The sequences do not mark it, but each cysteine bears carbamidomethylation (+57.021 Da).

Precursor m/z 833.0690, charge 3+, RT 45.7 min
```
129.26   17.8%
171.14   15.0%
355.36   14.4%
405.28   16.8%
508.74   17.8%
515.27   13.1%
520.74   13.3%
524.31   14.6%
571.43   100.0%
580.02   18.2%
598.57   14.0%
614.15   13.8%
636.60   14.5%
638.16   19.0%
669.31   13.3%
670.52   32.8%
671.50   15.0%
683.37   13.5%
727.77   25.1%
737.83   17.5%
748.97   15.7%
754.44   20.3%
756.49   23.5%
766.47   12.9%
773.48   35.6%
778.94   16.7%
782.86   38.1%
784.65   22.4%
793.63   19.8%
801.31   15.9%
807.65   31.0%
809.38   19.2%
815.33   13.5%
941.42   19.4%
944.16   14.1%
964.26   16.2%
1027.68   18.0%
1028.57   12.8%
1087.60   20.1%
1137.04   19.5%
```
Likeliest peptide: HGLSQTGQMSPATQAAM[Oxidation]NVPAEVR, 45%; HGLSQTGQM[Oxidation]SPATQAAMNVPAEVR, 45%
Source protein: L,D-transpeptidase family protein (KEC54_08040, A0A1P8QIM4)
Protein positions: 139-162
Annotated peaks, assuming the first: y5 = 571.43; y6 = 670.52; y7 = 784.65; b8 = 809.38; b10 = 1027.68; b8^2+ = 405.28; b19^2+ = 964.26; y6 13C = 671.50; b12^2+ = 598.57; y7-H2O = 766.47; b10 13C = 1028.57

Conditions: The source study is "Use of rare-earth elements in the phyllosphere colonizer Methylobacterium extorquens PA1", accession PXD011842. The sample was obtained from Methylorubrum extorquens PA1. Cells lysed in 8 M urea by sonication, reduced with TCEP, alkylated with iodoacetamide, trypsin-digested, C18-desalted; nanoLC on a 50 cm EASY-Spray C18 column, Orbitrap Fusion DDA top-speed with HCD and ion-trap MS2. The sample: strain: PA1; material: bacterial cells. The sample was digested using trypsin. Spectra from Orbitrap Fusion, fragmentation method HCD. Fragments were measured at unit resolution, so match them within 0.5 m/z.